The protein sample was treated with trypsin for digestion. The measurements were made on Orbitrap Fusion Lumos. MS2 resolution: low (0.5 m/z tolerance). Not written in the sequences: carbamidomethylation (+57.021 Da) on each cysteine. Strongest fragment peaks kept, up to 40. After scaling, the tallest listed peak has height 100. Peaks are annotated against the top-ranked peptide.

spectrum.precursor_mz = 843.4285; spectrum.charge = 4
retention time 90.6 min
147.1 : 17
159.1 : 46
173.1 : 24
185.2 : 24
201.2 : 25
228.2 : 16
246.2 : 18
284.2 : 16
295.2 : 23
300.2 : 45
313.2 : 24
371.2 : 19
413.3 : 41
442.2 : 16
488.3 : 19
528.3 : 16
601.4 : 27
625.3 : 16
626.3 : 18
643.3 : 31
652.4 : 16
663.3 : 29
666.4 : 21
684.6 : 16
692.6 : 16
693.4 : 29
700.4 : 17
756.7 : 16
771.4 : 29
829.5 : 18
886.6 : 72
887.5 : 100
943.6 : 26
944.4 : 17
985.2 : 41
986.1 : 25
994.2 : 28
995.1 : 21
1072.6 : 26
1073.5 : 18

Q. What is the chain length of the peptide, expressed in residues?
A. 30 residues.

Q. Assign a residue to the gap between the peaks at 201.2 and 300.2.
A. The difference is 99.0, which corresponds to valine (V), residue mass 99.1.

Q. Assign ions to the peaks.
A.
* 147.1 = y1
* 246.2 = y2
* 488.3 = y4
* 601.4 = y5
* 700.4 = y6
* 771.4 = y7
* 886.6 = y8
* 1072.6 = y9
* 201.2 = b2
* 300.2 = b3
* 413.3 = b4
* 663.3 = b6
* 666.4 = b11²⁺
* 829.5 = b15²⁺
* 943.6 = b17²⁺
* 994.2 = b18²⁺
* 228.2 = y2-H2O
* 985.2 = b18-H2O²⁺
* 173.1 = a2
* 159.1 = imm W
* 1073.5 = y9+i

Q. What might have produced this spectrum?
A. SIVLLHPCCHNPTGADLTPSQWDAVIEIVK
Confidence in the match: firm
Lower-ranked matches: nothing close

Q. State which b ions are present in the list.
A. b2, b3, b4, b6, b11, b15, b17 and b18.